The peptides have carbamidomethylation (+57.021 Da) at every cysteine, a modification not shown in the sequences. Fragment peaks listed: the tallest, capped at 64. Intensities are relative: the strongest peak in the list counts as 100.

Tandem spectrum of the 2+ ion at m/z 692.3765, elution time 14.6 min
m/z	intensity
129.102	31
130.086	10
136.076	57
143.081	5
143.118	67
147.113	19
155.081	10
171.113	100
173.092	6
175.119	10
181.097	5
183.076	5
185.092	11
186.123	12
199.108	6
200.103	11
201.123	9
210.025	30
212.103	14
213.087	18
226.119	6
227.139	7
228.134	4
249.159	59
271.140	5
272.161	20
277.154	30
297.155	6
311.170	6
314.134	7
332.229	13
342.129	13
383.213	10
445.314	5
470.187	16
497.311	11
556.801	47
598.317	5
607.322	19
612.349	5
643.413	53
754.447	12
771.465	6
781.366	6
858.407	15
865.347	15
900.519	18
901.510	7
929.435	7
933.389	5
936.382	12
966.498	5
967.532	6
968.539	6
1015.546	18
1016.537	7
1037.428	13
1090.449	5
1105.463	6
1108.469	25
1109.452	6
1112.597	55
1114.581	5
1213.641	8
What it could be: {"AVTPDEQPTLGKK": 0.99}
Mods: none | Molecular formula: C60H102N16O21 | Calculated mass: 1382.7405 Da | Error: -1.5 ppm | Share of listed intensity explained: 59% | Bonds covered: 9 of 12 | Organism: Homo sapiens | Order not shown by the fragments: A1-V2, P8-T9, G11-K12
Interpreted peaks:
129.102	31	y1-H2O
130.086	10	y1-NH3
136.076	57	?
143.081	5	?
143.118	67	a2
147.113	19	y1
155.081	10	?
171.113	100	b2
173.092	6	?
175.119	10	?
181.097	5	TP-H2O internal
183.076	5	?
185.092	11	PD-CO internal
186.123	12	GK internal
199.108	6	TP internal
200.103	11	?
201.123	9	VT internal
210.025	30	?
212.103	14	?
213.087	18	PD internal
226.119	6	QP internal
227.139	7	?
228.134	4	?
249.159	59	?
271.140	5	?
272.161	20	b3
277.154	30	?
297.155	6	?
311.170	6	?
314.134	7	TPD internal
332.229	13	y3
342.129	13	PDE internal
383.213	10	?
445.314	5	y4
470.187	16	PDEQ internal
497.311	11	PTLGK internal
556.801	47	y10++
598.317	5	y11-H2O++
607.322	19	y11++
612.349	5	?
643.413	53	y6
754.447	12	y7-NH3
771.465	6	y7
781.366	6	?
858.407	15	?
865.347	15	?
900.519	18	y8
901.510	7	?
929.435	7	?
933.389	5	?
936.382	12	?
966.498	5	?
967.532	6	?
968.539	6	?
1015.546	18	y9
1016.537	7	?
1037.428	13	?
1090.449	5	?
1105.463	6	?
1108.469	25	?
1109.452	6	?
1112.597	55	y10
1114.581	5	?
1213.641	8	y11

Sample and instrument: Sampled organism(s): Homo sapiens. The sample: run type: fraction series; material: post-mortem brain tissue; clinical group: dementia; fraction: ERLIC fraction 06. The technique used to fragment the peptides was HCD.